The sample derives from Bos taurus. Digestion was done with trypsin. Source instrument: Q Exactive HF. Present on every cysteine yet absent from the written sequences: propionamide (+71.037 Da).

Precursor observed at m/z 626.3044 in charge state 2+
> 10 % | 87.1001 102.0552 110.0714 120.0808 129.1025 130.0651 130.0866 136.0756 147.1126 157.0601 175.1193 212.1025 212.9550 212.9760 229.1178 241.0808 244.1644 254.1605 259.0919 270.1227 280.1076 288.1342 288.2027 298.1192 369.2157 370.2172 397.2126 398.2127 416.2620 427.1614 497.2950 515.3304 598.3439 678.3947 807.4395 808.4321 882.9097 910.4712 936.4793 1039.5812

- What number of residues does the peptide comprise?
  9 residues in total.

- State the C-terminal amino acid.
  R (arginine).

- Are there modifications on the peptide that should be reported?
  Modifications to report: none.

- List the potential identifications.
  EWEEYVQIR
Certainty: 0.99

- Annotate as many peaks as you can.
  175.1193  y1
288.2027  y2
416.2620  y3
515.3304  y4
678.3947  y5
807.4395  y6
936.4793  y7
298.1192  b2-H2O
427.1614  b3-H2O
102.0552  a1
288.1342  a2
241.0808  int EE-H2O
259.0919  int EE
136.0756  imm Y

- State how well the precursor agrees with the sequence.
  The deviation from the calculated m/z of 626.3039 is +0.9 ppm.